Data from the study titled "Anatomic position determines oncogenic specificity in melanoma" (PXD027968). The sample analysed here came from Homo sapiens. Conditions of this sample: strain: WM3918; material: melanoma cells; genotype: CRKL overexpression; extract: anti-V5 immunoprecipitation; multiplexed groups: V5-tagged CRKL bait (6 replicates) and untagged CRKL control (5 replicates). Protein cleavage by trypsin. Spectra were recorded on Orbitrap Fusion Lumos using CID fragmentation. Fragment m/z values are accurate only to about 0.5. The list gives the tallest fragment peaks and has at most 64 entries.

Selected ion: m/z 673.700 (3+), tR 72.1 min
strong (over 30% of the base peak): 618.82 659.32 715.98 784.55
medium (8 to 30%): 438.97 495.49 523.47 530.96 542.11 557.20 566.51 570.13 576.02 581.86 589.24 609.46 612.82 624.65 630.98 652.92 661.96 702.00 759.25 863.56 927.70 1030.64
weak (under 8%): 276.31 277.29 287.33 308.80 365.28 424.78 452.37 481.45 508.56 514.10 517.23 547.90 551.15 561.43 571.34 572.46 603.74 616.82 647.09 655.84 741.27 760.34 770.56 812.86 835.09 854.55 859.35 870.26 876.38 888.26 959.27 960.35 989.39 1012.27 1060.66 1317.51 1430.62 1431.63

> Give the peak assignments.
mz,ion
618.82,b15^3
659.32,b10^2
715.98,b11^2
784.55,b12^2
557.20,b13^3 or b8-H2O^2
630.98,b9^2
530.96,b7^2
495.49,b6^2
566.51,b8^2
523.47,b12^3
576.02,b14^3
438.97,b5^2
927.70,b15^2
863.56,b14^2
1030.64,y10
589.24,y5
759.25,y7
959.27,y9
876.38,b5
888.26,y8
835.09,b13^2
854.55,b14-H2O^2
308.80,b3^2
452.37,y4
989.39,b6
1430.62,b11
1060.66,b7
960.35,y9 13C
365.28,b4^2
760.34,y7 13C
1431.63,b11 13C

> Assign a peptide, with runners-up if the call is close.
{"(tmt)-RTELFIAAEGIHTGQF": "99%"}

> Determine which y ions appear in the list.
y4, y5, y7, y8, y9 and y10.

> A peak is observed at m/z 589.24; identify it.
At m/z 589.24: y5, corresponding to the last 5 residues (HTGQF), charge 1+.